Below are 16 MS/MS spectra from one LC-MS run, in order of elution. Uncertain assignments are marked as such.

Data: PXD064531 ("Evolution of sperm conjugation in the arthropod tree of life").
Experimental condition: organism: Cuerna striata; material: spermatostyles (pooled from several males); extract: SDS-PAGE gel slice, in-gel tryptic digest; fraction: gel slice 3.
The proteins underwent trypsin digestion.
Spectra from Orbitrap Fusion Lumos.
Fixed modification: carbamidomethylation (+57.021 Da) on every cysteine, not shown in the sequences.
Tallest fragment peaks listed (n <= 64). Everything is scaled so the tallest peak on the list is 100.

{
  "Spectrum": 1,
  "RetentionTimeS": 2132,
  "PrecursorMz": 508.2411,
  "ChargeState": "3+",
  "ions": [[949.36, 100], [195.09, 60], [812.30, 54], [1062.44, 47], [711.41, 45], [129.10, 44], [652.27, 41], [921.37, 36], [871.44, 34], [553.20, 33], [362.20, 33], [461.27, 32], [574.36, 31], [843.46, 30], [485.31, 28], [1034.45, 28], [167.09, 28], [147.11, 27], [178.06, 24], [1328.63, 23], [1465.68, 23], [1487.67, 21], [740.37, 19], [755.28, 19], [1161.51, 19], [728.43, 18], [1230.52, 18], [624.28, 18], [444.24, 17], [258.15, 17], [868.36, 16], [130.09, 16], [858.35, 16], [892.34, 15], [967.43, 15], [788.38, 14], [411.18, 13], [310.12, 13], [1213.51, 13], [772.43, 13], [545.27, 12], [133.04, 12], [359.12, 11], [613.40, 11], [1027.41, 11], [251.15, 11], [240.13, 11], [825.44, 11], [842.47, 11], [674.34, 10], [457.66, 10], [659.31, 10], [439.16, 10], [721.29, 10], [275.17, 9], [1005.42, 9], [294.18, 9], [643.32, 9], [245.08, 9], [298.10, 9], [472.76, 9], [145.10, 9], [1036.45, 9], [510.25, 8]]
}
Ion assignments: 949.36 b8; 195.09 b2; 812.30 b7; 1062.44 b9; 711.41 y6; 129.10 y1-H2O; 652.27 b6; 871.44 y7; 553.20 b5; 362.20 y3; 461.27 y4; 574.36 y5; 1034.45 a9; 167.09 a2; 147.11 y1; 1328.63 y11; 1465.68 y12; 1161.51 b10; 624.28 a6; 258.15 y2-NH3; 130.09 y1-NH3; 411.18 internal CHL; 310.12 b3; 133.04 imm C(cam); 359.12 internal DEN; 251.15 internal HL; 439.16 b4; 275.17 y2; 245.08 internal DE; 298.10 internal CH; 510.25 internal VCHL
ID: GHDENVCHLVSQK
Certainty: confident
PTMs: only the fixed ones
Cleavages seen: 12 of 12
Looks chimeric with: ATNDKPLQK (2+, m/z 507.78): 485.31 y4; 613.40 y5; 728.43 y6; 842.47 y7

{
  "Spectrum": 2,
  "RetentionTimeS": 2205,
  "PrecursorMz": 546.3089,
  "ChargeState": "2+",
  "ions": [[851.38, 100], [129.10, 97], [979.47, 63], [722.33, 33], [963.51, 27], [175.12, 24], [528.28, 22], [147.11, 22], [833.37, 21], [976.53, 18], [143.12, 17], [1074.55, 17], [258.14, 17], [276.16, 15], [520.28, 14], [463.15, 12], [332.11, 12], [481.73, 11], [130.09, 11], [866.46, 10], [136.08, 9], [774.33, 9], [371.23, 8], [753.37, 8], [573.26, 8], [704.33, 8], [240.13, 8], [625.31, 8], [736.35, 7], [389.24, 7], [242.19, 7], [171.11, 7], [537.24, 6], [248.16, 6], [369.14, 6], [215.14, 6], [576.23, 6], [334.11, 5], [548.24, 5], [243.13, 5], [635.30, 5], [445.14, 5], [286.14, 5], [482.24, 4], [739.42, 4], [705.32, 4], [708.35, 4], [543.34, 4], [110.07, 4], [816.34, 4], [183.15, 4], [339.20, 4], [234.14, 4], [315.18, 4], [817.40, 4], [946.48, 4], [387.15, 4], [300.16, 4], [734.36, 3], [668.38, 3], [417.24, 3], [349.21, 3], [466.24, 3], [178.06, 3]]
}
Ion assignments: 129.10 y1-H2O; 963.51 y8; 147.11 y1; 130.09 y1-NH3; 866.46 y7; 753.37 y6; 625.31 y5; 736.35 y6-NH3; 248.16 y2; 946.48 y8-NH3; 349.21 y3
ID: KPLQFETTK
Certainty: fairly confident
PTMs: none
Cleavages seen: 7 of 8
Looks chimeric with: LKESDMIEK (2+, m/z 546.78): 242.19 b2; 276.16 y2; 371.23 b3; 389.24 y3; 520.28 y4; 635.30 y5; 704.33 b6; 722.33 y6; 851.38 y7; 979.47 y8

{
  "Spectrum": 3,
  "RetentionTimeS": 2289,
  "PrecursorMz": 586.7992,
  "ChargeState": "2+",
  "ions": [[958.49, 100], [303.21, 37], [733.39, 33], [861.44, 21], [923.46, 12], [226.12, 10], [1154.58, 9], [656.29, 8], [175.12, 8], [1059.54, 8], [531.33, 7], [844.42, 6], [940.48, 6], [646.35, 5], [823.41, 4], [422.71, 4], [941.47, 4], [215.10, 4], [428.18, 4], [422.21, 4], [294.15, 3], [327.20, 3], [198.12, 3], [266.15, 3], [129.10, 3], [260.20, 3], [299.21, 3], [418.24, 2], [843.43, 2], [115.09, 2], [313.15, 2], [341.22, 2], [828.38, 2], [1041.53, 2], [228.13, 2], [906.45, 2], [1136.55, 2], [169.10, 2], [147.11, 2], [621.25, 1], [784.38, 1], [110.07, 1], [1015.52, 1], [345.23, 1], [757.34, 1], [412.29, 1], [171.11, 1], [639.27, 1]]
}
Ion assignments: 958.49 y8; 303.21 y2; 733.39 y6; 861.44 y7; 226.12 internal PQ; 656.29 internal PQSDID; 175.12 y1; 1059.54 y9; 531.33 y4; 844.42 y7-NH3; 940.48 y8-H2O; 646.35 y5; 422.71 y7-NH3++; 941.47 y8-NH3; 215.10 b2; 428.18 internal PQSD; 422.21 y7-H2O++; 294.15 b3-H2O; 198.12 internal PQ-CO; 418.24 y3; 843.43 y7-H2O; 313.15 internal PQS; 1041.53 y9-H2O
ID: (+42.01)-ATPQSDIDKR
Certainty: confident
PTMs: acetylation on the N-terminus
Cleavages seen: 9 of 9

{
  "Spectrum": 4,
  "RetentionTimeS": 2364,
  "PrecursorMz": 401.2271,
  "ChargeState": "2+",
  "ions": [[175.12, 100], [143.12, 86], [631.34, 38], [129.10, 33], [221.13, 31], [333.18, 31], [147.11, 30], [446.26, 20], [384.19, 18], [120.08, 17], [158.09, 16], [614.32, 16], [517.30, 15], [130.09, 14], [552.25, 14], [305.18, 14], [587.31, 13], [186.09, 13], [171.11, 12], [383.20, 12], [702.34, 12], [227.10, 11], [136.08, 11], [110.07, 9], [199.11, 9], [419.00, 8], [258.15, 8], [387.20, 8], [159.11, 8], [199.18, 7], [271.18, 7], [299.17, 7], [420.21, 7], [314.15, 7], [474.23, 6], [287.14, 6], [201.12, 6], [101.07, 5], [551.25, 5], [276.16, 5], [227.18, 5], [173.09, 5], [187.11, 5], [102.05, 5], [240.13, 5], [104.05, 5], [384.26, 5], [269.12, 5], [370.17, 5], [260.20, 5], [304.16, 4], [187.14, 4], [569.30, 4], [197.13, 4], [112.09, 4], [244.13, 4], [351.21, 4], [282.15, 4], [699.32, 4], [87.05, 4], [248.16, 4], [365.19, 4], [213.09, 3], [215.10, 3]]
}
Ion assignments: 143.12 a2; 631.34 y6; 129.10 y1-H2O; 333.18 y3; 147.11 y1; 446.26 y4; 614.32 y6-NH3; 517.30 y5; 130.09 y1-NH3; 171.11 b2; 258.15 y2-H2O; 299.17 internal INA; 276.16 y2; 102.05 imm E; 87.05 imm N
ID: GINALGEK
Certainty: confident
PTMs: none
Cleavages seen: 6 of 7

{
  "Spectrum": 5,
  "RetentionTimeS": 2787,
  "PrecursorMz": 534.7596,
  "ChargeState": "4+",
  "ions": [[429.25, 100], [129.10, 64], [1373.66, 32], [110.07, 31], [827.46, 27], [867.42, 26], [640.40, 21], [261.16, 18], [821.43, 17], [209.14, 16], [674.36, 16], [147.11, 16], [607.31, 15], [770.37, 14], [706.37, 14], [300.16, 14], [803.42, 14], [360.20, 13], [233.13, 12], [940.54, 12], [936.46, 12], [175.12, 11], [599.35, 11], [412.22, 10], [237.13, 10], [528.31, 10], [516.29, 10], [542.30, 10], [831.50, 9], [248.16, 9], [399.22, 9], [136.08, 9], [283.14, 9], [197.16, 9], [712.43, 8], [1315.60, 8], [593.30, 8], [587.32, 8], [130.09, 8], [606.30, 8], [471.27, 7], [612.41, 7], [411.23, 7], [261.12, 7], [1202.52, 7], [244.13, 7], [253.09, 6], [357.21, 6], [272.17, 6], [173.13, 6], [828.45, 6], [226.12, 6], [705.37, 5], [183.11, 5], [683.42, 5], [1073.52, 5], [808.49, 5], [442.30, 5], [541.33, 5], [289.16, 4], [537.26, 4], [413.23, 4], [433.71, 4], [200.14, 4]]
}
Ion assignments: 110.07 imm H; 821.43 y8; 674.36 y7; 803.42 y8-H2O; 360.20 y3; 936.46 y9; 175.12 y1; 516.29 y5; 1315.60 b12; 587.32 y6; 1073.52 y10; 289.16 y2; 537.26 y10++
ID: LTGHHETSSIHDFSAGVANR
Certainty: fairly confident
PTMs: none
Cleavages seen: 9 of 19
Looks chimeric with: KIDIAVPANK (2+, m/z 534.82): 147.11 y1; 261.16 y2; 357.21 b3; 429.25 y4; 528.31 y5; 541.33 b5; 599.35 y6; 640.40 b6; 712.43 y7; 808.49 b8; 827.46 y8; 940.54 y9

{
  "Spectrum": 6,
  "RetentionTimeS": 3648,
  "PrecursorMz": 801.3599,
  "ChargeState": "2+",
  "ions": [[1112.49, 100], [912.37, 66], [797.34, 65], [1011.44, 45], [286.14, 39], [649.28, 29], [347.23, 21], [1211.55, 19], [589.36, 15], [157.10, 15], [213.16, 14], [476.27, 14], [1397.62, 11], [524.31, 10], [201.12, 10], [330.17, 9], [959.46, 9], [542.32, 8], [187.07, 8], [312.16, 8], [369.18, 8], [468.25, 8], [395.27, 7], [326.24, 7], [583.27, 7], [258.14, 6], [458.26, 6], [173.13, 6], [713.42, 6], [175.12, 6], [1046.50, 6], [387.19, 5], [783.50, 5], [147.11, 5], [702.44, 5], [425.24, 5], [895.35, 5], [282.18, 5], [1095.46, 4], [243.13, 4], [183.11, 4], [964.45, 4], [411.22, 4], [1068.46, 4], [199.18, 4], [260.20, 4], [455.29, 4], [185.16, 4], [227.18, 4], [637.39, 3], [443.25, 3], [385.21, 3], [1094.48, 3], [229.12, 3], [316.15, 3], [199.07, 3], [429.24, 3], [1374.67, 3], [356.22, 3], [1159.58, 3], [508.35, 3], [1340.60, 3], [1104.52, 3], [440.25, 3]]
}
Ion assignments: nothing assigned
ID: unknown

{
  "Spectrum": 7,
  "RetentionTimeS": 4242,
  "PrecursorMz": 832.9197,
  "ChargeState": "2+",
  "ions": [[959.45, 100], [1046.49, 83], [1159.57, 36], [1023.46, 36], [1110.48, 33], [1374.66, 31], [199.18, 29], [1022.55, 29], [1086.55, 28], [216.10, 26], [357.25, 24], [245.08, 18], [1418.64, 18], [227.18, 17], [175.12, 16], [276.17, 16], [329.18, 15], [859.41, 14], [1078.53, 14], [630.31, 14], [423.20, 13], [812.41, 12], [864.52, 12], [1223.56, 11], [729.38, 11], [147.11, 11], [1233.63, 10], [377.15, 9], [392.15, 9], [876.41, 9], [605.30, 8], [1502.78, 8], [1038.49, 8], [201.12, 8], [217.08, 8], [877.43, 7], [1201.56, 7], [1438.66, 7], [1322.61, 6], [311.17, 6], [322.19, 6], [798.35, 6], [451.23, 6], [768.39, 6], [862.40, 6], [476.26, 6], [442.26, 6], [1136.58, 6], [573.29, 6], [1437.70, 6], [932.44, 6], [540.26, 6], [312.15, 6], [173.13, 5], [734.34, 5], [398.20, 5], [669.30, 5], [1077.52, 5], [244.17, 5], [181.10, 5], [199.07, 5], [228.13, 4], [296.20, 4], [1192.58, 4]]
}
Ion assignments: 959.45 y8-CH4SO; 1046.49 y9-CH4SO; 1159.57 y10-CH4SO; 1023.46 y8; 1110.48 y9; 1374.66 y12-CH4SO; 199.18 a2; 227.18 b2; 175.12 y1; 329.18 internal ISQ; 1223.56 y10; 605.30 y5-CH4SO; 1438.66 y12; 311.17 internal ISQ-H2O; 322.19 y2; 798.35 y6; 862.40 y7-CH4SO; 476.26 y4-CH4SO; 442.26 b4; 540.26 y4; 734.34 y6-CH4SO; 669.30 y5; 296.20 b3-H2O
ID: LISQLSPQEEAM(+15.99)FR
Certainty: confident
PTMs: oxidation on M12
Cleavages seen: 9 of 13

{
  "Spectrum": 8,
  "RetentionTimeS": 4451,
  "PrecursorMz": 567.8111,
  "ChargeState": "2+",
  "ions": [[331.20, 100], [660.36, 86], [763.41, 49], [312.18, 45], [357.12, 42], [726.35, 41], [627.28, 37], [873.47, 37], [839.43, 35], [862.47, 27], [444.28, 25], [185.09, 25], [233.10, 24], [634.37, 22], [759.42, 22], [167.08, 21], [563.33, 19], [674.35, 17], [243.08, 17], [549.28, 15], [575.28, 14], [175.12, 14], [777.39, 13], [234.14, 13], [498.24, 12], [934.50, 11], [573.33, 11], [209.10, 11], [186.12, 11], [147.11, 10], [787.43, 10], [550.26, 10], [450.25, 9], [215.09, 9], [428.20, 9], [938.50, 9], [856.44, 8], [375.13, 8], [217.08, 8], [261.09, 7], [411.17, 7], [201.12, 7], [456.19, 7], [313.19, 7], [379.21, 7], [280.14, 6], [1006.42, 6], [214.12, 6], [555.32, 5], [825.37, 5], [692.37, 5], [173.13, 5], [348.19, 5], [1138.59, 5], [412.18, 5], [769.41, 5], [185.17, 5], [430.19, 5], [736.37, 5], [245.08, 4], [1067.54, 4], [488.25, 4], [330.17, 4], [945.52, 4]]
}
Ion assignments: 674.35 y6; 575.28 y5; 175.12 y1; 934.50 y8; 787.43 y7; 201.12 b2; 173.13 a2; 348.19 b3; 488.25 y4
ID: SLFLVSPSER
Certainty: fairly confident
PTMs: none
Cleavages seen: 6 of 9

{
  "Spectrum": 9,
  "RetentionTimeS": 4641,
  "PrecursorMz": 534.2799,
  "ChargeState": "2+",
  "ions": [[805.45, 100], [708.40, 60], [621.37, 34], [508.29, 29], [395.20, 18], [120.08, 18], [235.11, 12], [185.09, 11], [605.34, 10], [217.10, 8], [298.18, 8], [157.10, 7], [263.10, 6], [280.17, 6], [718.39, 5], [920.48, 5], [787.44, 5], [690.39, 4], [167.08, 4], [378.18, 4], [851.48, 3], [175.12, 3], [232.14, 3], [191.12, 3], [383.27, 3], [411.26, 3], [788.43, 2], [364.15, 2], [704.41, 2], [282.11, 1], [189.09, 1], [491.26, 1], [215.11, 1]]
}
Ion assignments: 805.45 y7; 708.40 y6; 621.37 y5; 508.29 y4; 395.20 y3; 120.08 imm F; 235.11 a2; 185.09 internal PS; 298.18 internal PSL; 157.10 internal PS-CO; 263.10 b2; 280.17 internal PSL-H2O; 920.48 y8; 787.44 y7-H2O; 690.39 y6-H2O; 167.08 internal PS-H2O; 378.18 y3-NH3; 175.12 y1; 232.14 y2; 411.26 internal PSLI; 788.43 y7-NH3; 491.26 y4-NH3; 215.11 y2-NH3
ID: FDPSLIYGR
Certainty: confident
PTMs: none
Cleavages seen: 8 of 8

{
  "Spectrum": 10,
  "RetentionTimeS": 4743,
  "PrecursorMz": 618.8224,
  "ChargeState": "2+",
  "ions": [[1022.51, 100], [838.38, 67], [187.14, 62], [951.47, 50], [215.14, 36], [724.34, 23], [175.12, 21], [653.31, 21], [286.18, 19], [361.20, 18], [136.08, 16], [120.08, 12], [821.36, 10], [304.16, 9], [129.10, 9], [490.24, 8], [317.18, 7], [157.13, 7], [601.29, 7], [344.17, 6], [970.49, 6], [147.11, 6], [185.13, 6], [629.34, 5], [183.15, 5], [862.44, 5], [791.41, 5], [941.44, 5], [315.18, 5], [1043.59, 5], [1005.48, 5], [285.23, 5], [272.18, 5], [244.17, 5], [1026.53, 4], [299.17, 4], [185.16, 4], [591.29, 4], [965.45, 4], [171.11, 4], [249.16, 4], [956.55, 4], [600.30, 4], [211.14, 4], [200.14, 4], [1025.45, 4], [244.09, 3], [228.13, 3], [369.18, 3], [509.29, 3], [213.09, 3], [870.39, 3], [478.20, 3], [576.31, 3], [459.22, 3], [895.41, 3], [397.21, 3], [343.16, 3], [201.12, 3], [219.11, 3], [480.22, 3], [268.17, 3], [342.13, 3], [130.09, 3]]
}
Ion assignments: 1022.51 y8; 838.38 y6; 187.14 a2; 951.47 y7; 215.14 b2; 724.34 y5; 175.12 y1; 653.31 y4; 286.18 b3; 361.20 y2; 136.08 imm Y; 821.36 y6-NH3; 490.24 y3; 157.13 internal LA-CO; 344.17 y2-NH3; 185.13 internal LA; 1005.48 y8-NH3; 299.17 internal ALN; 200.14 internal LN-CO; 228.13 internal LN; 268.17 b3-H2O
ID: TLALNAYEWR
Certainty: confident
PTMs: none
Cleavages seen: 8 of 9

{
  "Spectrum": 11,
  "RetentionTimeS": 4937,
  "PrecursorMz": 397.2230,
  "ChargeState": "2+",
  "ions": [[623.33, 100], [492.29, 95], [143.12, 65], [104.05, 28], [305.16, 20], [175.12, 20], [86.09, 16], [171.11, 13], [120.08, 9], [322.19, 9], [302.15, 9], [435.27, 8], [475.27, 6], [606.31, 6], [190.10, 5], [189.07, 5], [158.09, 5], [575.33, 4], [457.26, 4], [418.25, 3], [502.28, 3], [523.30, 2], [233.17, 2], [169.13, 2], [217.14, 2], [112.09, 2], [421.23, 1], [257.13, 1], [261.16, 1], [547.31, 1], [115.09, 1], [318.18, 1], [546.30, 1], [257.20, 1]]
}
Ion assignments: 623.33 y5; 492.29 y4; 143.12 a2; 104.05 imm M; 305.16 y2-NH3; 175.12 y1; 171.11 b2; 120.08 imm F; 322.19 y2; 302.15 b3; 435.27 y3; 475.27 y4-NH3; 606.31 y5-NH3; 189.07 internal MG; 158.09 y1-NH3; 418.25 y3-NH3; 233.17 internal LF-CO; 112.09 imm R-NH3; 261.16 internal LF; 318.18 internal GLF
ID: GLMGLFR
Certainty: confident
PTMs: none
Cleavages seen: 5 of 6

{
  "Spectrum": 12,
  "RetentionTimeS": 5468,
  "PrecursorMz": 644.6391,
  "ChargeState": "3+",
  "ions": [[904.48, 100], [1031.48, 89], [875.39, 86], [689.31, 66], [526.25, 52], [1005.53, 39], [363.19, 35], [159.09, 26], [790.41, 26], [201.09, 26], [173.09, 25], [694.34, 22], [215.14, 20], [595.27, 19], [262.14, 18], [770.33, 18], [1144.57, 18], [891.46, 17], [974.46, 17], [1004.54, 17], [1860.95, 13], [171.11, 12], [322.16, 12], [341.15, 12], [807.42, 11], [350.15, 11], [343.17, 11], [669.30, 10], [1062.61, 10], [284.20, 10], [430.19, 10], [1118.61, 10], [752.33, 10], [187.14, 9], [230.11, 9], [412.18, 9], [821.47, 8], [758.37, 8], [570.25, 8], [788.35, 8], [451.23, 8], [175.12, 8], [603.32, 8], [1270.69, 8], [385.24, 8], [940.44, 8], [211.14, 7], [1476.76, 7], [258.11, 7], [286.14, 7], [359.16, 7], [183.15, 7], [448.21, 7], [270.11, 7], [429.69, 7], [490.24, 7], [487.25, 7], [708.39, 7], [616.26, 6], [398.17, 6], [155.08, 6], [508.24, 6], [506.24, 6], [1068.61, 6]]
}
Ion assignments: 1031.48 y8; 875.39 y6; 689.31 y5; 526.25 y4; 363.19 y3; 159.09 imm W; 201.09 b2; 173.09 a2; 215.14 internal TL; 262.14 y2; 770.33 b9-H2O; 1144.57 y9; 974.46 y7; 171.11 internal LG; 322.16 internal WY-CO; 341.15 b4-H2O; 350.15 internal WY; 343.17 internal GVW; 430.19 b5; 187.14 internal TL-CO; 230.11 internal SAA; 412.18 b5-H2O; 788.35 b9; 940.44 b11-H2O; 258.11 internal AEG; 359.16 b4; 270.11 b3-H2O; 429.69 y6-NH3++; 616.26 b7; 508.24 y4-H2O; 506.24 internal GVWY
ID: AESAAEGATLGVWYYTDK
Certainty: confident
PTMs: none
Cleavages seen: 12 of 17

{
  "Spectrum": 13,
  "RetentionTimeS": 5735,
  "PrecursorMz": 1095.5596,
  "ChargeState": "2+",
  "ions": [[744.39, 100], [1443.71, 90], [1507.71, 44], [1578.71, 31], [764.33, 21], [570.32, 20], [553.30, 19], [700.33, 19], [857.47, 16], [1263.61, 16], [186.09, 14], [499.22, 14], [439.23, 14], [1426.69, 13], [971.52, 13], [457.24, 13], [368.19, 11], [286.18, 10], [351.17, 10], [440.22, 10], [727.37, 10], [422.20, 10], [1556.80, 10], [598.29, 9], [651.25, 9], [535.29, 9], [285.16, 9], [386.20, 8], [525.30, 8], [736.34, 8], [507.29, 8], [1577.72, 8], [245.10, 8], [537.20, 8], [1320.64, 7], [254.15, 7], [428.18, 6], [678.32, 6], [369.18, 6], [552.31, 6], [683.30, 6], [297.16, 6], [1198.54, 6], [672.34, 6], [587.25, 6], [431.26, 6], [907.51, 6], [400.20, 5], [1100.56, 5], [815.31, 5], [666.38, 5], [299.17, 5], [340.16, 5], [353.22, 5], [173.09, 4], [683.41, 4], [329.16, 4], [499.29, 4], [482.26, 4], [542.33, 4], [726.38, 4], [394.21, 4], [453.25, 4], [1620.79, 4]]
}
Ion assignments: 744.39 y7; 1443.71 y13-CH4SO; 1507.71 y13; 764.33 internal PM(+15.99)YENL; 570.32 b6; 553.30 b6-NH3; 857.47 y8; 1263.61 y11; 186.09 b2; 499.22 internal PSENA; 439.23 b5-H2O; 971.52 y9; 457.24 b5; 368.19 b4-H2O; 286.18 internal TAL; 440.22 b5-NH3; 727.37 y7-NH3; 1556.80 y14-CH4SO; 598.29 internal PSENAV; 651.25 internal PM(+15.99)YEN; 285.16 b3; 386.20 b4; 245.10 internal PM(+15.99); 537.20 internal PM(+15.99)YE; 428.18 internal PSEN; 369.18 b4-NH3; 552.31 b6-H2O; 431.26 y4; 1100.56 y10; 666.38 b7-NH3; 173.09 internal TA; 683.41 b7; 542.33 a6; 726.38 y7-H2O; 1620.79 y14
ID: ANVTALLPM(+15.99)YENLPSENAVK
Certainty: confident
PTMs: oxidation on M9
Cleavages seen: 12 of 19

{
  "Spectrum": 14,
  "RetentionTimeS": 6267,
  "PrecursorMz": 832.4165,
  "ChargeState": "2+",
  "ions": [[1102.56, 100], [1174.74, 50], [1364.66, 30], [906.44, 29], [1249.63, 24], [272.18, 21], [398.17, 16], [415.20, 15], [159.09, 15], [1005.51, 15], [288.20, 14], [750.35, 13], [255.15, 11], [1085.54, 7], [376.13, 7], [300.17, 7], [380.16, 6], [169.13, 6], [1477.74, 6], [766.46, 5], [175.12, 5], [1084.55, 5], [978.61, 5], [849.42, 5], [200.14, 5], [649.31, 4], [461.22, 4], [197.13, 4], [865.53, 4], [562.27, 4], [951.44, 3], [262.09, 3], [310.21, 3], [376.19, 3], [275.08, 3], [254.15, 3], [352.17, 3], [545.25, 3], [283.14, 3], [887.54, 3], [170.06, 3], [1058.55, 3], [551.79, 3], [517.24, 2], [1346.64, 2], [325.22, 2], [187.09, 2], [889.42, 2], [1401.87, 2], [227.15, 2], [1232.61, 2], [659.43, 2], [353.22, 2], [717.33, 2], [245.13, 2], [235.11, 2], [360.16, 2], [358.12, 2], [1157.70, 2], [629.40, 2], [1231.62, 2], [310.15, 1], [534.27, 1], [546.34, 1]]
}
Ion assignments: 1102.56 b10; 1364.66 y12; 906.44 y8; 1249.63 y11; 272.18 a2; 415.20 b3; 159.09 imm W; 1005.51 y9; 750.35 y6; 1085.54 y10-NH3; 300.17 b2; 169.13 internal PV-CO; 1477.74 y13; 175.12 y1; 1084.55 b10-H2O; 849.42 y7; 649.31 y5; 197.13 internal PV; 562.27 b4; 376.19 y3; 254.15 internal PVG; 545.25 y4-NH3; 551.79 y10++; 1346.64 y12-H2O; 889.42 y8-NH3; 1232.61 y11-NH3; 353.22 internal PVGV; 245.13 internal FP; 1231.62 y11-H2O; 534.27 a4
ID: WLDFPVGVTSWSNR
Certainty: confident
PTMs: none
Cleavages seen: 12 of 13

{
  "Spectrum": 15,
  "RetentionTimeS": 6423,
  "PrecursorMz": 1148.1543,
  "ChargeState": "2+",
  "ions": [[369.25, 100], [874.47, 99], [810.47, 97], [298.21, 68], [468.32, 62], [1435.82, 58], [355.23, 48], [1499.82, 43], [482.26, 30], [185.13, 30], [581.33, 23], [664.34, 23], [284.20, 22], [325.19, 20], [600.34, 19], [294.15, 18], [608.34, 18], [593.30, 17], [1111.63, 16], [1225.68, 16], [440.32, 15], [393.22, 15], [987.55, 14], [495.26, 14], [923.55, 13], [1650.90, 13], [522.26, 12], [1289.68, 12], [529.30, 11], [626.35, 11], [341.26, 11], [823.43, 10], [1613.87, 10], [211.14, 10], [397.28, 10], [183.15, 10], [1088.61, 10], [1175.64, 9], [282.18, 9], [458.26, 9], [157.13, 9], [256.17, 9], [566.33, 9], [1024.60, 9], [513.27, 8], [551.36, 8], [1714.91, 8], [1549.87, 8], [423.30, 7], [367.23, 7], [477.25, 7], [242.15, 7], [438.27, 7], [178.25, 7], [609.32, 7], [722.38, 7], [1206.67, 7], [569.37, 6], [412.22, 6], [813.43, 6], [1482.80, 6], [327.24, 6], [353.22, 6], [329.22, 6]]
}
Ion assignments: 369.25 b4; 874.47 y8; 810.47 y8-CH4SO; 298.21 b3; 468.32 b5; 1435.82 y14-CH4SO; 1499.82 y14; 482.26 internal PIAAE; 185.13 b2; 581.33 internal PIAAEV; 664.34 y6; 284.20 internal IAV; 325.19 internal NPI; 600.34 y6-CH4SO; 294.15 y2; 593.30 y5; 1225.68 y12-CH4SO; 440.32 a5; 393.22 y3; 987.55 y9; 923.55 y9-CH4SO; 1650.90 y16-CH4SO; 522.26 y4; 1289.68 y12; 529.30 y5-CH4SO; 626.35 internal PINSTL; 341.26 a4; 1613.87 y15; 211.14 internal PI; 397.28 internal IIAV; 183.15 internal PI-CO; 1088.61 y10; 1175.64 y11; 282.18 internal PIA; 458.26 y4-CH4SO; 256.17 internal IAA; 513.27 internal PINST; 1714.91 y16; 412.22 internal PINS; 1482.80 y14-NH3; 353.22 internal PIAA; 329.22 y3-CH4SO
ID: AIIAVITNPINSTLPIAAEVM(+15.99)K
Certainty: confident
PTMs: oxidation on M21
Cleavages seen: 17 of 21

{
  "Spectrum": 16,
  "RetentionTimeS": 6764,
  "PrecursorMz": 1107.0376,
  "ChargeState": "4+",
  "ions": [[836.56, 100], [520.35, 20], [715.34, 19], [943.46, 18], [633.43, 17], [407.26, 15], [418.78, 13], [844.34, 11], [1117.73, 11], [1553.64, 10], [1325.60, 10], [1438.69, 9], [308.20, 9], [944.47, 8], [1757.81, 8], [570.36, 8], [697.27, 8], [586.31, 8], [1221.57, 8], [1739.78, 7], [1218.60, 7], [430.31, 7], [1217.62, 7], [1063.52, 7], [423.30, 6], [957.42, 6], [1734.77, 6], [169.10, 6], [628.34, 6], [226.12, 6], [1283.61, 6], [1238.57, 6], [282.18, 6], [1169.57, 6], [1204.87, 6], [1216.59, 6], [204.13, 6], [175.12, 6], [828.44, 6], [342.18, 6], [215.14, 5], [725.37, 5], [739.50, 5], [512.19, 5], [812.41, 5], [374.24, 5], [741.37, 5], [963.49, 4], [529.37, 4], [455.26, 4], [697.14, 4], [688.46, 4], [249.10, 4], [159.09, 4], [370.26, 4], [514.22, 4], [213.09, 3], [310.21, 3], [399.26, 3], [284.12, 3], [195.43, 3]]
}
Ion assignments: 836.56 y8; 520.35 internal PPIVL; 633.43 internal PPIVLI; 407.26 internal PPIV; 418.78 y8++; 844.34 b7; 1117.73 y11; 308.20 internal IPP; 697.27 b6; 586.31 internal PPFLM; 430.31 y4; 423.30 internal PIVL; 957.42 b8; 1283.61 b23-H2O++; 282.18 internal PAI; 204.13 y2; 739.50 y7; 512.19 b4; 529.37 y5; 455.26 internal PPFL; 249.10 b2-H2O; 370.26 y7++; 514.22 b9-NH3++; 310.21 internal PIV; 284.12 internal DPA
ID: EHNMNAFLSNTQGSPQPPFLMEIDYNGCDPAIPPIVLIGK
Certainty: fairly confident
PTMs: only the fixed ones
Cleavages seen: 10 of 39